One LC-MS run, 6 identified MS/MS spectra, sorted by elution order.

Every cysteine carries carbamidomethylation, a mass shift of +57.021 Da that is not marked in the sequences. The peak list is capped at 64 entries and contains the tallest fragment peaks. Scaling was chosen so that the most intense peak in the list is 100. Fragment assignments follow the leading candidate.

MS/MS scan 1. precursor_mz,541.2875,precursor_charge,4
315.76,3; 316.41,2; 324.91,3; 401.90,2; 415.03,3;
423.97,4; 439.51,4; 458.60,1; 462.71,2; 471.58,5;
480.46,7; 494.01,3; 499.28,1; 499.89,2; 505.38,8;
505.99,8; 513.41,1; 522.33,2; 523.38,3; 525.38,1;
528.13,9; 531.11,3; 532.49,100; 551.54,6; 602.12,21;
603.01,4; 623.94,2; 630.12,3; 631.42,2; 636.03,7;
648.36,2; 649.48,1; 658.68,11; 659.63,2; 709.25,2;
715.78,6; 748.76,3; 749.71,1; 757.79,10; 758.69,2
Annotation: y9++ at 528.13; y12++ at 658.68; y10++ or b12-H2O++ at 602.12; y14-H2O++ or y14-NH3++ at 757.79
Matches:
1. AVFSILNTGGFLGTFADYIR [highly likely, 90%]
Molecular formula: C102H152N24O28; Calculated monoisotopic mass: 2161.1208 Da; Share of listed intensity explained: 19%; Protein match: Mas-related G-protein coupled receptor member F (MRGPRF, Q96AM1); Location: 97-116; Measured neutral mass: 2161.121 Da

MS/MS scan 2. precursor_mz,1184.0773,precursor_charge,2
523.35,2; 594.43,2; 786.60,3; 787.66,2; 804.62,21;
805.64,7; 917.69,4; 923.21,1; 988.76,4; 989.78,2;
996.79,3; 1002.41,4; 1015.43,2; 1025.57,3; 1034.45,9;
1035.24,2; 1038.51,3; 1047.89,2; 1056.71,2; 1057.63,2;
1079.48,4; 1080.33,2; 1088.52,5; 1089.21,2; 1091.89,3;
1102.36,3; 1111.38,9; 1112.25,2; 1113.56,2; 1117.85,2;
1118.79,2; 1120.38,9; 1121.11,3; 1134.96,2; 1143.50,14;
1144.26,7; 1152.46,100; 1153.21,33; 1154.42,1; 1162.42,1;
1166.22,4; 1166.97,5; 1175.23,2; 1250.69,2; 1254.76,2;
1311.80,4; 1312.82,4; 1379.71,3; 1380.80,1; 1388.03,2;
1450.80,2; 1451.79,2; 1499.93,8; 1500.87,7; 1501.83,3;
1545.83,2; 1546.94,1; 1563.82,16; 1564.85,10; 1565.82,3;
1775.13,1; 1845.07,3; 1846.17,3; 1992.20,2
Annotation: y4 at 523.35; y5 at 594.43; y7 at 804.62; y8 at 917.69; y9 at 988.76; y10 at 1117.85; y12 at 1311.80; y19++ at 1091.89; y20++ at 1120.38; b9 at 1056.71; b10 at 1113.56; b11 at 1250.69; b12 at 1379.71; b13 at 1450.80; b14 at 1563.82; b17 at 1845.07; y7-H2O at 786.60; b9-H2O at 1038.51; b14-H2O at 1545.83; b20++ or y20-H2O++ at 1111.38; prec-H2O++ at 1175.23; y7 isotope at 805.64; y9 isotope at 989.78; b9 isotope at 1057.63; y10 isotope at 1118.79; y12 isotope at 1312.82; b12 isotope at 1380.80; b13 isotope at 1451.79; b14-H2O isotope at 1546.94; b14 isotope at 1564.85; b17 isotope at 1846.17
Matches:
1. KGETFSCM[Oxidation]VGHEALPLAFTQK [almost certain, 99%]
Molecular formula: C104H163N27O32S2; Calculated monoisotopic mass: 2366.1399 Da; Share of listed intensity explained: 36%; Measured neutral mass: 2366.140 Da

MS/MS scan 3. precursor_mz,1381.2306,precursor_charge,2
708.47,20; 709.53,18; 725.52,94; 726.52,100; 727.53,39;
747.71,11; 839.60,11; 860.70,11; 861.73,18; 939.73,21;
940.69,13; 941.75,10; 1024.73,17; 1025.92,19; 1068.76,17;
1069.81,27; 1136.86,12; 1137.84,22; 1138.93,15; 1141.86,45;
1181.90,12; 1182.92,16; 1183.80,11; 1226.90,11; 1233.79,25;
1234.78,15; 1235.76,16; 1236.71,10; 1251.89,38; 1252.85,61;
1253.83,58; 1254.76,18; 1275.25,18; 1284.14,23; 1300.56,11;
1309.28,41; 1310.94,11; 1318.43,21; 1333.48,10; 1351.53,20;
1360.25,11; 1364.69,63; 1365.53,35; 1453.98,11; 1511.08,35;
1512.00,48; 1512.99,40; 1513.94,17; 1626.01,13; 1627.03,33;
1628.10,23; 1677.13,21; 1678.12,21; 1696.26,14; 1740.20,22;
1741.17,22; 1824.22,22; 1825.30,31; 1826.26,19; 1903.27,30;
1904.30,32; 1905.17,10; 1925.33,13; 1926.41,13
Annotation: y6 at 725.52; y8 at 939.73; y9 at 1068.76; y10 at 1181.90; y13 at 1511.08; y14 at 1626.01; b7 at 747.71; b8 at 860.70; b10 at 1136.86; b11 at 1251.89; y6-NH3 at 708.47; b11-H2O at 1233.79; b15-NH3 at 1677.13; y8 isotope at 940.69; b15-NH3 isotope at 1678.12
Matches:
1. VPTAIHQLYLDSNKIETIPNGYFK [highly likely, 90%]
Molecular formula: C128H197N31O37; Calculated monoisotopic mass: 2760.4487 Da; Share of listed intensity explained: 23%; Protein match: Prolargin (PRELP, P51888); Location: 240-263; Measured neutral mass: 2760.447 Da

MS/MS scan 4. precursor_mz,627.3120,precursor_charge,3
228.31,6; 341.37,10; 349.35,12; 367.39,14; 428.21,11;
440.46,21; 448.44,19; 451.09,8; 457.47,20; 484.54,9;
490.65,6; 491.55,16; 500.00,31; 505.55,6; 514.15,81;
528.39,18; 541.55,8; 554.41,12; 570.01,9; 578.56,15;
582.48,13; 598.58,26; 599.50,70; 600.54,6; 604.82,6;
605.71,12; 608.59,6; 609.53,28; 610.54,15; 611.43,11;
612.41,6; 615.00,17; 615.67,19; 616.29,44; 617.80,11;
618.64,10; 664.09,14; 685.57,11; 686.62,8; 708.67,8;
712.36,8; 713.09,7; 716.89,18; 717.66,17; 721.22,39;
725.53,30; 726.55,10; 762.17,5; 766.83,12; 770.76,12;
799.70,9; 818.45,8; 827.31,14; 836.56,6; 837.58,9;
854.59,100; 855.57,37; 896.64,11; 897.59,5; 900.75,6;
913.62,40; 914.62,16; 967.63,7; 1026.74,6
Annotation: y3 at 349.35; y4 at 448.44; y5 at 611.43; y6 at 725.53; y7 at 854.59; y8 at 967.63; y8++ at 484.54; y9++ at 541.55; y10++ at 598.58; y11++ at 664.09; y12++ at 721.22; y13++ at 770.76; y14++ at 827.31; b2 at 228.31; b3 at 341.37; b4 at 440.46; b5 at 554.41; b6 at 685.57; b7 at 799.70; b8 at 913.62; b8++ at 457.47; b9 at 1026.74; b9++ at 514.15; b10++ at 578.56; b13++ at 766.83; y7-H2O at 836.56; y6 isotope at 726.55; y7 isotope at 855.57; b8 isotope at 914.62
Matches:
1. LNLVNMNNIENYVDSK [almost certain, 99%]
Molecular formula: C80H130N22O28S; Calculated monoisotopic mass: 1878.9146 Da; Share of listed intensity explained: 56%; Protein match: Fibroleukin (FGL2, Q14314); Location: 161-176; Measured neutral mass: 1878.914 Da

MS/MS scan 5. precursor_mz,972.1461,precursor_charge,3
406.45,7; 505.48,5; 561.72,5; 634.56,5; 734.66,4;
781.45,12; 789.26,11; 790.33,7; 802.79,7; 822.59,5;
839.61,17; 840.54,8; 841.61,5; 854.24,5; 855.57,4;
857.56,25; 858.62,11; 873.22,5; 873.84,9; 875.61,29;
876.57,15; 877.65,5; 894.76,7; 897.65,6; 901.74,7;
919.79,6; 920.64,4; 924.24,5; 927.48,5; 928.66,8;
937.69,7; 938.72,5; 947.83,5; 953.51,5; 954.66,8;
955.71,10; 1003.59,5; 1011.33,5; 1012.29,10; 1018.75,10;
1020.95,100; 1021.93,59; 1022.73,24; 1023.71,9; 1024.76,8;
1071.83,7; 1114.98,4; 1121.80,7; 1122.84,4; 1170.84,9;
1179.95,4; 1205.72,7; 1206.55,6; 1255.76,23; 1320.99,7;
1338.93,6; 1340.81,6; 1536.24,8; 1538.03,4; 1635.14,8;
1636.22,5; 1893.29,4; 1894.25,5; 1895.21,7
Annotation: y3 at 406.45; y4 at 505.48; y5 at 634.56; y6 at 781.45; y7 at 894.76; y10 at 1121.80; y10++ at 561.72; y15++ at 789.26; y17++ at 873.22; y20++ at 1020.95; y22++ at 1114.98; b9 at 875.61; b12 at 1170.84; b14 at 1338.93; b19++ at 897.65; b20 at 1893.29; b22++ at 1011.33; b25++ at 1205.72; b9-H2O at 857.56; b10-H2O at 954.66; b10-NH3 at 955.71; b9-H2O isotope at 858.62; b9 isotope at 876.57; y10 isotope at 1122.84; b20 isotope at 1894.25
Matches:
1. SVADGQESTPPTPAPTSGIVGALM[Oxidation]EVMQK [highly likely, 85%]
2. SVADGQESTPPTPAPTSGIVGALMEVM[Oxidation]QK [less likely, 5%]
Positional isomers that this scan does not fully resolve.
Molecular formula: C123H204N32O45S2; Calculated monoisotopic mass: 2913.4100 Da; Share of listed intensity explained: 48%; Protein match: Actin nucleation-promoting factor WASL (WASL, O00401); Location: 449-477; Measured neutral mass: 2913.416 Da

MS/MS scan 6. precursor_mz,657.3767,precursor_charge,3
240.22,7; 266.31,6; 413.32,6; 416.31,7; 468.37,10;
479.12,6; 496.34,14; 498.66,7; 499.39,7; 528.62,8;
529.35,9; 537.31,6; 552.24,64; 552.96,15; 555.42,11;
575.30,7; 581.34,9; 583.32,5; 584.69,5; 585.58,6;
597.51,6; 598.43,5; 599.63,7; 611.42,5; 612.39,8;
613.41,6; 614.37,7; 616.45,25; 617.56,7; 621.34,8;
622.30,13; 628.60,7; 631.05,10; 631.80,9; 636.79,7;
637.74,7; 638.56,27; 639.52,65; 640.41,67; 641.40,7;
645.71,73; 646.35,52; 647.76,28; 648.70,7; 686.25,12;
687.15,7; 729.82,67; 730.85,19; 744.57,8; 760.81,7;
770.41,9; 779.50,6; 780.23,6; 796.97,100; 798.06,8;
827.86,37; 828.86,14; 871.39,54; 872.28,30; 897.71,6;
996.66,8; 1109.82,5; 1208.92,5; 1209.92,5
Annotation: y4 at 416.31; y5 at 529.35; y6 at 616.45; y7 at 744.57; y9++ at 479.12; y10++ at 528.62; y13++ at 686.25; y14++ at 729.82; y16++ at 827.86; y16+++ at 552.24; y17++ at 871.39; y17+++ at 581.34; b5-NH3 at 496.34; b6-NH3 at 583.32; b11-H2O++ at 555.42; y15-NH3++ or y15-H2O++ at 770.41; y6 isotope at 617.56
Matches:
1. QTSPVSAMLVLVKSLSGPR [almost certain, 99%]
Molecular formula: C86H152N24O26S; Calculated monoisotopic mass: 1969.1030 Da; Share of listed intensity explained: 32%; Protein match: EGF-containing fibulin-like extracellular matrix protein 1 (EFEMP1, Q12805); Location: 441-459; Measured neutral mass: 1969.108 Da

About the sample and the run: Sample from Homo sapiens. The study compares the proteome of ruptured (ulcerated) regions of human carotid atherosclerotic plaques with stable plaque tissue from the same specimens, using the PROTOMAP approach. Experimental condition: material: carotid atherosclerotic plaque tissue; clinical group: carotid atherosclerosis; method: SDS-PAGE in-gel tryptic digest, label-free LC-MS/MS; fraction: gel band 9. The proteins were cleaved with trypsin. Precursor fragmentation: CID. MS2 resolution: low (0.5 m/z tolerance).